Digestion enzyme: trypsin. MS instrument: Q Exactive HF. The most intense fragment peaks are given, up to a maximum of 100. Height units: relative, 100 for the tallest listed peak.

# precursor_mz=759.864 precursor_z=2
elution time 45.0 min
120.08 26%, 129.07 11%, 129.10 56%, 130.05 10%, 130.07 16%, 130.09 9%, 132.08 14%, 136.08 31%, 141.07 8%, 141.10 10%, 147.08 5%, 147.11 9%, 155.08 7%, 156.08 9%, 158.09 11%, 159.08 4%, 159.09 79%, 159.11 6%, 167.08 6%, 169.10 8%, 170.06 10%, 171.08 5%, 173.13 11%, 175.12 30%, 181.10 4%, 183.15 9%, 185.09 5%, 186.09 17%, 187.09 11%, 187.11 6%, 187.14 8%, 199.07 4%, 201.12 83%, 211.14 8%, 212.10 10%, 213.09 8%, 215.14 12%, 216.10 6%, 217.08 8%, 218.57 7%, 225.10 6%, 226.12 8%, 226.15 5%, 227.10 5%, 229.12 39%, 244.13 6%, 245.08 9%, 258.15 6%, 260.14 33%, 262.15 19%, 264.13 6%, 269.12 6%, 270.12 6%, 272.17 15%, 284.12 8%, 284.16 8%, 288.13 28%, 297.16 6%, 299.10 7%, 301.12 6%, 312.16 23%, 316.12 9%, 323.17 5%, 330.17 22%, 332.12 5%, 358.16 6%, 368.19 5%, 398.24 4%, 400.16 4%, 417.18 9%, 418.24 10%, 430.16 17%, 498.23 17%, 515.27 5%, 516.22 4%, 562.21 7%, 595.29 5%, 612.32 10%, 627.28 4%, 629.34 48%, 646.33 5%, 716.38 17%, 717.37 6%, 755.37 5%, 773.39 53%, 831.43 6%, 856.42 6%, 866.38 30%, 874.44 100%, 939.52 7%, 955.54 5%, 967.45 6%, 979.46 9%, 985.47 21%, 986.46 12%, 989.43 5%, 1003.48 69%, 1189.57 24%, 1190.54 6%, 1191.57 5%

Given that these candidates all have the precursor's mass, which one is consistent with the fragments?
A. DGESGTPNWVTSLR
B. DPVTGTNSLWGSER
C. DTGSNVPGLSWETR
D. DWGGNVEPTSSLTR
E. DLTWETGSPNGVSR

E, DLTWETGSPNGVSR. The b and y ion matches total 1 for A, 3 for B, 2 for C, 1 for D and 12 for E.

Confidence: near certain, 99%
Assigned peaks:
141.07  int. TG-H2O
158.09  y1-NH3+
159.08  int. TG
159.09  immonium W
159.11  int. VS-CO
167.08  int. SP-H2O
169.10  int. VS-H2O
175.12  y1+
185.09  int. SP
187.11  int. VS
187.14  int. LT-CO
201.12  a2+
212.10  int. PN
215.14  int. LT
226.12  int. GVS-H2O
229.12  b2+
244.13  int. GVS
260.14  int. TW-CO
262.15  y2+
269.12  int. PNG
270.12  int. TW-H2O
288.13  int. TW
312.16  b3-H2O+
330.17  b3+
368.19  int. PNGV
417.18  int. TWE
418.24  y4+
498.23  b4-H2O+
595.29  y11++
627.28  b5-H2O+
629.34  y6+
716.38  y7+
773.39  y8+
856.42  y9-H2O+
874.44  y9+
985.47  y10-H2O+
986.46  y10-NH3+
1003.48  y10+
1189.57  y11+